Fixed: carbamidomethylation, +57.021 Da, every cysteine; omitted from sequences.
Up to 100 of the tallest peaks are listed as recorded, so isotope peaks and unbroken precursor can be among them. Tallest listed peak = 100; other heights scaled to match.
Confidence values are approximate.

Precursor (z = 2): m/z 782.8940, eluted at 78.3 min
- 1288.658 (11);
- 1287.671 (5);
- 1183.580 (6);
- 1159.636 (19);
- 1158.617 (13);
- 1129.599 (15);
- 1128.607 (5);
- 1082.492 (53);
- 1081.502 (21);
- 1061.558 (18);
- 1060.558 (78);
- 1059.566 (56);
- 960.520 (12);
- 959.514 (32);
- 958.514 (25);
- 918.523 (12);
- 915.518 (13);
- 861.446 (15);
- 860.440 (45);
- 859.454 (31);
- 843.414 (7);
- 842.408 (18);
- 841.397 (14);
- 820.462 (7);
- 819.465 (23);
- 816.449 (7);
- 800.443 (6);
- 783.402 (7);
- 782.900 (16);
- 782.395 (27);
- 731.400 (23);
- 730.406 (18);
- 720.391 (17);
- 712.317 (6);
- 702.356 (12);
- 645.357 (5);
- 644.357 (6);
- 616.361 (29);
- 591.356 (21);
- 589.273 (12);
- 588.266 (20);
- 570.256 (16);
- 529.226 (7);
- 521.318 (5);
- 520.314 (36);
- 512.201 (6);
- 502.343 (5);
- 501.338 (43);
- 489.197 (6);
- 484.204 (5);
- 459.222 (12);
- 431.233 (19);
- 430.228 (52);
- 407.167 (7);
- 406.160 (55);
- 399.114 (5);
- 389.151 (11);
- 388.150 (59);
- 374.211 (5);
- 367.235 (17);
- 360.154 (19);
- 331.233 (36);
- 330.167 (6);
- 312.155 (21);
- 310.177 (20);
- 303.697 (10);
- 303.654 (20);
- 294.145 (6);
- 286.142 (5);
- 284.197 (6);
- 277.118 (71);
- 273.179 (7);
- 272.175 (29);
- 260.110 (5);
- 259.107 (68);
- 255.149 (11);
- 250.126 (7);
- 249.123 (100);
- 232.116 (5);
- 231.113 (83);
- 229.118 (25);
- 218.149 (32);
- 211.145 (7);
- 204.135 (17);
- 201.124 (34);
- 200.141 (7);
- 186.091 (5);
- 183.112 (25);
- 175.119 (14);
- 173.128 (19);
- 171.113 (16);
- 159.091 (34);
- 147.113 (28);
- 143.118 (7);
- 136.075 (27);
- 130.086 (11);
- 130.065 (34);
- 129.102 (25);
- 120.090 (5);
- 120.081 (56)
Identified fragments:
147.113: y1
218.149: y2
331.233: y3
501.338: y5
616.361: y6
730.406: y7
859.454: y8
430.228: y8(2+)
958.514: y9
1059.566: y10
1287.671: y12
277.118: b2
406.160: b3
129.102: y1-18
130.086: y1-17
200.141: y2-18
201.124: y2-17
259.107: b2-18
388.150: b3-18
588.266: b5-18
249.123: a2
782.395: precursor(2+)
143.118: int GI-28
171.113: int GI
229.118: int EV
284.197: int GII
312.155: int EVT-18
330.167: int EVT
120.081: imm(F)
250.126: a2 iso1
260.110: b2-18 iso1
389.151: b3-18 iso1
407.167: b3 iso1
502.343: y5 iso1
589.273: b5-18 iso1
782.900: precursor(2+) iso1
783.402: precursor(2+) iso2
959.514: y9 iso1
960.520: y9 iso2
Suggested sequence: EFEVTVENDGIIAK at M+1 [0.75]; alternatively EFEVTVEN[Deamidated]DGIIAK [0.15]
Protein: Pyruvate kinase (pyk, A0AAX1K3G1)
Taxon: Streptococcus mutans
Observed mass: 1563.773 Da (M+1 peak)

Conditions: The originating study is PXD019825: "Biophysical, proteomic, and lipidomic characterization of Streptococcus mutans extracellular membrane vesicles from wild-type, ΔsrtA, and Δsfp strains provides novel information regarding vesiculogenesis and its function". The sample was sourced from Streptococcus mutans serotype C. Recorded for this sample: material: cytoplasmic membrane; medium: Terleckyj defined medium; genotype: wild type. enzyme=trypsin. Source instrument: Q Exactive HF.